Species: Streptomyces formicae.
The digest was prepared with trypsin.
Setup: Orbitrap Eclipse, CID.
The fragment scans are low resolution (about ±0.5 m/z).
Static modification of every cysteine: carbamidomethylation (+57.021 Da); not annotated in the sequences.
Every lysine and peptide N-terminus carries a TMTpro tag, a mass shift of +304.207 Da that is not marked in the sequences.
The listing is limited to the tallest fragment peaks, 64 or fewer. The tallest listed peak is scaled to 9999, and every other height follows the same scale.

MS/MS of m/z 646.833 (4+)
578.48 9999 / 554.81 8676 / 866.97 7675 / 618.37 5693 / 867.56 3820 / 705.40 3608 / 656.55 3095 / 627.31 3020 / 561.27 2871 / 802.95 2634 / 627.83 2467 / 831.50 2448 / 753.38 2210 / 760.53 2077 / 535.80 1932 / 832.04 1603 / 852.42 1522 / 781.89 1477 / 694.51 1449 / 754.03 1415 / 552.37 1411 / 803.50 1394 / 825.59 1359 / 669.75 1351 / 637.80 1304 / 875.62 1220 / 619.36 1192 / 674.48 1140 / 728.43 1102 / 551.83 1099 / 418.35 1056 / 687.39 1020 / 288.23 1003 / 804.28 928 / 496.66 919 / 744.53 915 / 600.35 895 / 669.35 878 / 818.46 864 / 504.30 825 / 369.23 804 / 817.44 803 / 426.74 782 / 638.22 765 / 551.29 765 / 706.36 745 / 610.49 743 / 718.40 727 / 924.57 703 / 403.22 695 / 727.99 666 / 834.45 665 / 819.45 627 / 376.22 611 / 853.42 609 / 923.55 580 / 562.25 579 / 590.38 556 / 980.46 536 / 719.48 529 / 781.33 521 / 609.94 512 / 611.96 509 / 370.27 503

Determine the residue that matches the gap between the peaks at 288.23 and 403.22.
The observed gap, 114.99, agrees with the residue mass of aspartate (D), 115.03.

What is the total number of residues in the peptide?
Peptide length = 22 residues.

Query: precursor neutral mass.
Evaluating 4 × (m/z − 1.00728) gives 2583.303 Da.

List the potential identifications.
YAAQHPDIFSAVGAFSGGTDLR
Posterior probability: 99%

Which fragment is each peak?
y2: 288.23
y3: 403.22
y8(2+): 426.74
y4: 504.30
y5: 561.27
y5+i: 562.25
y6-H2O: 600.35
y6: 618.37
b9(2+): 674.48
y7-H2O: 687.39
y7: 705.40
y7+i: 706.36
b11-H2O(2+): 744.53
b11(2+): 753.38
b12(2+): 802.95
b13(2+): 831.50
y8-H2O: 834.45
y8: 852.42
y8+i: 853.42
b14(2+): 866.97
b5: 875.62
y9: 923.55
y10: 980.46

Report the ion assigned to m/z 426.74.
It is y8(2+) at m/z 426.74: the last 8 residues (FSGGTDLR), charge 2+.

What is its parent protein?
Putative secreted protein (KY5_0677, A0A291Q2H6), residues 214 to 235.